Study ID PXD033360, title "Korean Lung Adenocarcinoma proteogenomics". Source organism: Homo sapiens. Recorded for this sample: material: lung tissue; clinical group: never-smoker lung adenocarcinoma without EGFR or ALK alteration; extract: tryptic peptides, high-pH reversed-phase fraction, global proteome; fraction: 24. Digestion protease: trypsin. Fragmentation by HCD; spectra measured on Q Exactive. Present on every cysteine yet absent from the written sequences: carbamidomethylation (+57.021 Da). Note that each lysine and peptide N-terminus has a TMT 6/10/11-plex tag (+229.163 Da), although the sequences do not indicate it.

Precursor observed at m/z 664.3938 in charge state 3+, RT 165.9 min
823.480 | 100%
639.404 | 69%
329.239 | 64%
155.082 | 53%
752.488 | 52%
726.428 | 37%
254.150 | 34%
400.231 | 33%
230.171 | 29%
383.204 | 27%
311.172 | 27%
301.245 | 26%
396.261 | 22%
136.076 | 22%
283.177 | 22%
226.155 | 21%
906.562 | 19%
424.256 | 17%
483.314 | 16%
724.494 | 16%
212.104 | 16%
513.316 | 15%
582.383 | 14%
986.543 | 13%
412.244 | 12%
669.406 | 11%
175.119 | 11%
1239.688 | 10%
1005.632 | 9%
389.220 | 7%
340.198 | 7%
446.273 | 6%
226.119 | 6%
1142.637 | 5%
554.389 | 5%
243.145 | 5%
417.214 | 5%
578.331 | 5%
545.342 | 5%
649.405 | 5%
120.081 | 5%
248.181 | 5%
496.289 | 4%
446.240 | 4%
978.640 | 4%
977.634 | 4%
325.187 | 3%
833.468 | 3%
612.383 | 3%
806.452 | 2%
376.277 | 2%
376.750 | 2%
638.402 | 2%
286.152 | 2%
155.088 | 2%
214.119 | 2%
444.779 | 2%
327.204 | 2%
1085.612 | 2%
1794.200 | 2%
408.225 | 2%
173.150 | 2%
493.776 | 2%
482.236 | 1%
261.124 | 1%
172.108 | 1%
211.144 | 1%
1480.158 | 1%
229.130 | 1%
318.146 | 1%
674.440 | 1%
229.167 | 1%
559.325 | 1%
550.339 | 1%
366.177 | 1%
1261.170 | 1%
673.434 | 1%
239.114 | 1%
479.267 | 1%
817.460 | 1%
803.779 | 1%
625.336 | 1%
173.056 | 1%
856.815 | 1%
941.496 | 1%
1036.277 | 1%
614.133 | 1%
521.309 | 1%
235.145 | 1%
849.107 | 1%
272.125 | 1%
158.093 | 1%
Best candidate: VPGVGLPGVYPGGVLPGAR, 99%
Modified residues: only the fixed ones | Formula: C90[13C]4H152N23[15N]O23 | Theoretical neutral mass: 1990.1567 Da | Mass error: +1.5 ppm | Explained intensity: 83% | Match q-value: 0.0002 | Protein: Elastin (ELN, P15502) | Protein positions: 141-159
Matched peaks: 823.480 -> y9, 639.404 -> b5, 329.239 -> b1, 155.082 -> internal PG, 752.488 -> b6, 726.428 -> y8, 254.150 -> internal PGV, 400.231 -> y4, 230.171 -> tag ion, 383.204 -> y4-NH3, 311.172 -> internal PGVG, 301.245 -> a1, 136.076 -> imm. Y, 906.562 -> b8, 424.256 -> internal PGVGL, 483.314 -> b3, 724.494 -> a6, 212.104 -> internal PGG, 513.316 -> y5, 582.383 -> b4, 986.543 -> y10, 412.244 -> y9++, 669.406 -> y7, 175.119 -> y1, 1239.688 -> y13, 1005.632 -> b9, 226.119 -> internal PGA, 1142.637 -> y12, 554.389 -> a4, 417.214 -> internal PGVY, 496.289 -> y5-NH3, 978.640 -> a9 isotope, 977.634 -> a9, 325.187 -> internal GLPG, 612.383 -> y6, 806.452 -> y9-NH3, 286.152 -> y3-NH3, 214.119 -> internal GVG, 327.204 -> internal GVGL, 1085.612 -> y11, 493.776 -> y10++, 261.124 -> internal YP, 211.144 -> internal LP, 229.130 -> y2-NH3, 318.146 -> internal YPG, 521.309 -> internal PGVGLP, 158.093 -> y1-NH3